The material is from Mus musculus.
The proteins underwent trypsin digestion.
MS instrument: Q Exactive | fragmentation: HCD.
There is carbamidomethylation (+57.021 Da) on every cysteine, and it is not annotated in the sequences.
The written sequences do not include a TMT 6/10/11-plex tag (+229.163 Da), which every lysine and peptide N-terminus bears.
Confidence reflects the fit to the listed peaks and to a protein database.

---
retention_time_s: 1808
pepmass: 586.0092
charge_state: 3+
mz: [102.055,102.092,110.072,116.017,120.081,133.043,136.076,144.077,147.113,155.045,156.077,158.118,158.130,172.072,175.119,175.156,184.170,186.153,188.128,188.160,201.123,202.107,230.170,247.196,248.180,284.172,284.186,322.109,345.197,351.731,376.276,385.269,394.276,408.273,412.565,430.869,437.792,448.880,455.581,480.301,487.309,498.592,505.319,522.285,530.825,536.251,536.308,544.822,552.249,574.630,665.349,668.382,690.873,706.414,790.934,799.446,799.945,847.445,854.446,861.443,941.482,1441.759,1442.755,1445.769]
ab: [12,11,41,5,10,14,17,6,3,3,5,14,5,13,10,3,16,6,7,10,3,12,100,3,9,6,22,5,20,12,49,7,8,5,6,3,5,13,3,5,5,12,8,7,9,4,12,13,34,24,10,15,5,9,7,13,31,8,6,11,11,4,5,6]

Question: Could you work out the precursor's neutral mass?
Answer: From (m/z − 1.00728) × 3 we get 1755.006 Da.

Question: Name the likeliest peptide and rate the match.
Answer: DKLSGEYEK (confident, 99%)

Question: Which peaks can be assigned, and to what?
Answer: 102.055 Imm-E, 136.076 Imm-Y, 230.170 tag ion, 345.197 b1, 351.731 b2^2+, 376.276 y1, 408.273 b3^2+, 480.301 b5^2+, 487.309 y2-H2O, 505.319 y2, 536.308 b6-NH3^2+, 544.822 b6^2+, 668.382 y3, 690.873 b8^2+, 706.414 y8^2+, 854.446 y5, 941.482 y6

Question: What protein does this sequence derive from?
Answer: Heat shock 70 kDa protein 4 (Hspa4, Q61316), residues 631 to 639.